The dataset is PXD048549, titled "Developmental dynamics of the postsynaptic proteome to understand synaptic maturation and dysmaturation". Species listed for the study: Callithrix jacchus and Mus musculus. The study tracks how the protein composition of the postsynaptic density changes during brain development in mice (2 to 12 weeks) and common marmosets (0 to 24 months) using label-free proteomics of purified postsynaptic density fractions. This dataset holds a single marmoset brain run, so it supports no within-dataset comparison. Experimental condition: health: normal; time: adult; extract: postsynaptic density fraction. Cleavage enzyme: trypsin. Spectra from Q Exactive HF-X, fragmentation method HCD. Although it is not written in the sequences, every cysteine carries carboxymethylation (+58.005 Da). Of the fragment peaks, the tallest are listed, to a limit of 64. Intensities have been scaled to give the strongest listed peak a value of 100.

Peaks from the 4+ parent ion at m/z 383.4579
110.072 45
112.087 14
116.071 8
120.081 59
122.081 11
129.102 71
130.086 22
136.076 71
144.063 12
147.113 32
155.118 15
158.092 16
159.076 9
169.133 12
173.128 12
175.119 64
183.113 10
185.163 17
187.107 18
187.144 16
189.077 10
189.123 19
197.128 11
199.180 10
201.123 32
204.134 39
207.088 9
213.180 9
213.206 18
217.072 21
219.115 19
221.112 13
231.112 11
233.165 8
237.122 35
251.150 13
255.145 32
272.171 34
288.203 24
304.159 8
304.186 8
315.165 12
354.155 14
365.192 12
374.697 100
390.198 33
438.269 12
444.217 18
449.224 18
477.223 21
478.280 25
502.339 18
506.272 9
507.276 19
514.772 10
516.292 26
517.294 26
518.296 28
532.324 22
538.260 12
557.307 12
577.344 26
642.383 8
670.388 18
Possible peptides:
1. GRTELLKDDIGEGK (99%)
Modified residues: none | Formula: C64H111N19O24 | Share of listed intensity explained: 22% | Cleavages seen: 8 of 13 | Protein match: Myelin-oligodendrocyte glycoprotein (MOG, Q29ZQ1) | Protein positions: 94-107
Peaks accounted for: 112.09 (R-17 immonium), 129.10 (y1-18), 130.09 (y1-17), 147.11 (y1), 158.09 (b3^2), 187.11 (y2-17), 204.13 (y2), 315.17 (y3-18), 390.20 (y4), 444.22 (b4), 514.77 (b9^2), 557.31 (b5), 670.39 (b6)